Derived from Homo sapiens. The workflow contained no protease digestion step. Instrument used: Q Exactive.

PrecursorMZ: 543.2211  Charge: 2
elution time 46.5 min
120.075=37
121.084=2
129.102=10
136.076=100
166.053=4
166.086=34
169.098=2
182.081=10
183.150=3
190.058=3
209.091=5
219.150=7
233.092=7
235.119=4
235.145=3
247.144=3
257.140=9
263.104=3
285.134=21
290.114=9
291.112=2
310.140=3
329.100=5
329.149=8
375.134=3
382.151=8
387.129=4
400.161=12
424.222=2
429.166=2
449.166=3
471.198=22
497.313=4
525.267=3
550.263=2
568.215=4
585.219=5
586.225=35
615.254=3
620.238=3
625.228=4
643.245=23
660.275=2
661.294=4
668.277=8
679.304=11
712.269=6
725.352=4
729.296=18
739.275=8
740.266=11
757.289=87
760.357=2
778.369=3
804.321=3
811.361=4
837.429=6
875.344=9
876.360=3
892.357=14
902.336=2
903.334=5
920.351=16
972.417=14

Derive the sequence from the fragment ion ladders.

Precursor at m/z 543.2211 and 2+, hence neutral mass 1084.428 Da.

Here is the b series, read from the N-terminus and starting from a proton (1.007):
b2 285.134: +284.127 = a gap, perhaps F + H
b3 400.161: +115.027 = D
b4 471.198: +71.037 = A
b5 586.225: +115.027 = D
b6 643.245: +57.020 = G
b7 757.289: +114.044 = N
b8 920.351: +163.062 = Y
The last b ion falls 147.07 short of MH+ minus water, which corresponds to F

Result: {284.127}DADGNYF, incomplete where a mass is shown.

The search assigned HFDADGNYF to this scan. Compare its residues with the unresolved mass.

The gap of 284.127 is HF, calculated 284.127.
The peptide's calculated mass is 1084.425 Da.

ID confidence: 0.99
Assigned peaks: 166.086 y1, 329.149 y2, 285.134 b2, 400.161 b3, 471.198 b4, 586.225 b5, 643.245 b6, 757.289 b7, 920.351 b8, 382.151 b3-H2O, 568.215 b5-H2O, 739.275 b7-H2O, 740.266 b7-NH3, 902.336 b8-H2O, 903.334 b8-NH3, 257.140 a2, 615.254 a6, 729.296 a7, 892.357 a8, 263.104 FD internal, 449.166 FDAD internal, 136.076 imm(Y)